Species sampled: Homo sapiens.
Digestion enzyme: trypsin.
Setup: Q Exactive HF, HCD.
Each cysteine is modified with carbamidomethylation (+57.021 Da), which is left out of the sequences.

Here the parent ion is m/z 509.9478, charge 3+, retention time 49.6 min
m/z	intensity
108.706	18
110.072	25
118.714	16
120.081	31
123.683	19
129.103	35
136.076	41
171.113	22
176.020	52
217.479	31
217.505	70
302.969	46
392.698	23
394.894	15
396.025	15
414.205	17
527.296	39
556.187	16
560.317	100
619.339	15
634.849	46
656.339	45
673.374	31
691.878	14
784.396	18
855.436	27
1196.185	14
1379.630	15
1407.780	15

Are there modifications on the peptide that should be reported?
Negative.

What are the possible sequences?
RQELEQALGIRNT
Assignment confidence: very high, 99%

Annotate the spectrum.
560.317 -> y5 | 414.205 -> b3 | 527.296 -> b4 | 656.339 -> b5 | 784.396 -> b6 | 392.698 -> b6++ | 855.436 -> b7

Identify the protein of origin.
SWI/SNF-related matrix-associated actin-dependent regulator of chromatin subfamily D member 1 (SMARCD1, Q96GM5), residues 503 to 515.